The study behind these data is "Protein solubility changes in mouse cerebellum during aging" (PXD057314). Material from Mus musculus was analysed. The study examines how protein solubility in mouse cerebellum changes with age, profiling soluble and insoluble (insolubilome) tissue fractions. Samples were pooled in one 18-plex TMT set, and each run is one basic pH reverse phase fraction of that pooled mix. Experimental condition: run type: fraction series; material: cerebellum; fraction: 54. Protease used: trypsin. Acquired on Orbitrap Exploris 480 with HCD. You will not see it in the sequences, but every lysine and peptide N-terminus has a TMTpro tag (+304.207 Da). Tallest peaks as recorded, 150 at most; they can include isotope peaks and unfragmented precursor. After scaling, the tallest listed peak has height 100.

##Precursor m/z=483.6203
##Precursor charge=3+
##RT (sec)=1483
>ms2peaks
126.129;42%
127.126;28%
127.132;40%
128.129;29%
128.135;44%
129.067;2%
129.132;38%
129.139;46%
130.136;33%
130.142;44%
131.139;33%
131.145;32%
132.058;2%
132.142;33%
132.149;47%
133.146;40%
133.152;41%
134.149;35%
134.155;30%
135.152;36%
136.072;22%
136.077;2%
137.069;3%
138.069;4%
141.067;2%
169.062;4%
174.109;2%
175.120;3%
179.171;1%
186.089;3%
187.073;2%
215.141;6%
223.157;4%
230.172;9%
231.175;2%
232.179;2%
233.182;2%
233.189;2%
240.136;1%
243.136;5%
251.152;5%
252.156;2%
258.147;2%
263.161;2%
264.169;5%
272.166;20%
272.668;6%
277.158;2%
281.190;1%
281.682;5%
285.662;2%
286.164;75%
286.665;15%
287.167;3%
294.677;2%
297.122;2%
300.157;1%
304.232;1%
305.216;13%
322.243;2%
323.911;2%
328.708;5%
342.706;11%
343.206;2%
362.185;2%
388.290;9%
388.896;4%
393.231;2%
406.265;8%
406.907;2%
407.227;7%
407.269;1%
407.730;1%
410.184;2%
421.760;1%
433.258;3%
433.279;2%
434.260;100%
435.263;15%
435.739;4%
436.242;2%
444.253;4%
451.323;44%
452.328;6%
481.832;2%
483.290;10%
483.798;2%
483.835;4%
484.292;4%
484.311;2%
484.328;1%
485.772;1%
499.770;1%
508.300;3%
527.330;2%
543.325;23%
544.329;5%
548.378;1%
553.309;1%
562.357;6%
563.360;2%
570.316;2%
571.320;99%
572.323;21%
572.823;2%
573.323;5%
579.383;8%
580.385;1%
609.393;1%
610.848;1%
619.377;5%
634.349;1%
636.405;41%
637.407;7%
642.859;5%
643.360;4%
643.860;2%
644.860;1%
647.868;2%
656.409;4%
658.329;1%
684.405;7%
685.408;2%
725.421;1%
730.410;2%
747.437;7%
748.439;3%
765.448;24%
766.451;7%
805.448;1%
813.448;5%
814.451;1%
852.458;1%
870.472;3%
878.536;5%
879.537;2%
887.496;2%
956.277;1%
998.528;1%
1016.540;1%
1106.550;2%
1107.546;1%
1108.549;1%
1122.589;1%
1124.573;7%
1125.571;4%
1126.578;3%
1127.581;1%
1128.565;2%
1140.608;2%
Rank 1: EHLEGQK (secure, 99%)
Mods: only the fixed ones
Theoretical neutral mass: 1447.8280 Da
Precursor mass error: +7.6 ppm
Intensity explained: 85%
Backbone bonds with an ion: 6 of 6
Source protein: Zinc finger RNA-binding protein (Zfr, O88532)
Measured neutral mass: 1447.839 Da
Order not shown by the fragments: none
Fragment assignments:
tag reporter: 126.129
tag reporter: 127.126
tag reporter: 127.132
tag reporter: 128.129
tag reporter: 128.135
tag reporter: 129.132
tag reporter: 129.139
tag reporter: 130.136
tag reporter: 130.142
tag reporter: 131.139
tag reporter: 131.145
tag reporter: 132.142
tag reporter: 132.149
tag reporter: 133.146
tag reporter: 133.152
tag reporter: 134.149
tag reporter: 134.155
tag reporter: 135.152
int(EG-H2O): 169.062
int(GQ): 186.089
int(EG): 187.073
int(LE-CO): 215.141
int(HL-CO): 223.157
int(LE): 243.136
int(HL): 251.152
int(HL) isotope: 252.156
b2-H2O++: 277.158
y2-NH3++: 281.682
b2++: 286.164
b2++ isotope: 286.665
b2++ 2nd isotope: 287.167
int(LEG): 300.157
whole tag: 305.216
b3++: 342.706
b3++ isotope: 343.206
a1+: 406.265
b4++: 407.227
a1+ isotope: 407.269
b4++ isotope: 407.730
b1+: 434.260
b1+ isotope: 435.263
b5++: 435.739
b5++ isotope: 436.242
y1+: 451.323
y1+ isotope: 452.328
b6++: 499.770
y6++: 508.300
a2+: 543.325
a2+ isotope: 544.329
b2-H2O+: 553.309
y2-NH3+: 562.357
y2-NH3+ isotope: 563.360
b2+: 571.320
b2+ isotope: 572.323
b2+ 2nd isotope: 573.323
y2+: 579.383
y2+ isotope: 580.385
y3-NH3+: 619.377
y3+: 636.405
y3+ isotope: 637.407
a3+: 656.409
b3+: 684.405
b3+ isotope: 685.408
y4-H2O+: 747.437
y4-H2O+ isotope: 748.439
y4+: 765.448
y4+ isotope: 766.451
b4+: 813.448
b4+ isotope: 814.451
b5-H2O+: 852.458
b5+: 870.472
y5+: 878.536
y5+ isotope: 879.537
b6+: 998.528